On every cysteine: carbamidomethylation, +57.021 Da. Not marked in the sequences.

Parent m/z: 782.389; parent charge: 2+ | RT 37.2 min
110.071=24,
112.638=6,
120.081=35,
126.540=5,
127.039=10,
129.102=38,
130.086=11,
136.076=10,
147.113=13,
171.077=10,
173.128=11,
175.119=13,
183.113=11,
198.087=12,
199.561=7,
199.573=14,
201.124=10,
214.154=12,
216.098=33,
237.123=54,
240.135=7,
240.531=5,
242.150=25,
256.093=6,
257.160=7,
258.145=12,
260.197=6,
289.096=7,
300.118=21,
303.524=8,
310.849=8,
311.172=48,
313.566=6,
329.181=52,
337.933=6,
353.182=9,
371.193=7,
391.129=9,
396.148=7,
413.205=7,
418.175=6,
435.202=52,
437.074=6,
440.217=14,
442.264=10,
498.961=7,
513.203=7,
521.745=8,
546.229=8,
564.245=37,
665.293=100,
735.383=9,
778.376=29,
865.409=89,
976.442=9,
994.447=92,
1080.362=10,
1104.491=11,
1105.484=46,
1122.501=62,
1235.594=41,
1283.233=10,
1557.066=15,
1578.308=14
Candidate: LSQLQESITECQK (confidence 99%)
Modified residues: only the fixed ones | Formula: C64H110N18O25S | Explained intensity: 71% | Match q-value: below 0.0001
Assigned peaks: {"y1": 147.113, "y3": 435.202, "y4": 564.245, "y5": 665.293, "y6": 778.376, "y7": 865.409, "y8": 994.447, "y9": 1122.501, "y10": 1235.594, "b2": 201.124, "b3": 329.181, "b4": 442.264, "y1-H2O": 129.102, "y1-NH3": 130.086, "y2-H2O": 257.160, "y2-NH3": 258.145, "y3-NH3": 418.175, "y4-H2O": 546.229, "y8-H2O": 976.442, "y9-H2O": 1104.491, "y9-NH3": 1105.484, "b2-H2O": 183.113, "b3-H2O": 311.172, "a2": 173.128, "internal-SQ-H2O": 198.087, "internal-QL-CO": 214.154, "internal-SQ": 216.098, "internal-QL": 242.150, "internal-CQ": 289.096, "internal-LQE-H2O": 353.182, "internal-LQE": 371.193, "internal-TEC": 391.129}

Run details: The sample originates from Schistosoma mansoni. Sample conditions: material: esophageal fragment; time: adult, 45 days after mouse infection. Proteins were subjected to digestion with trypsin.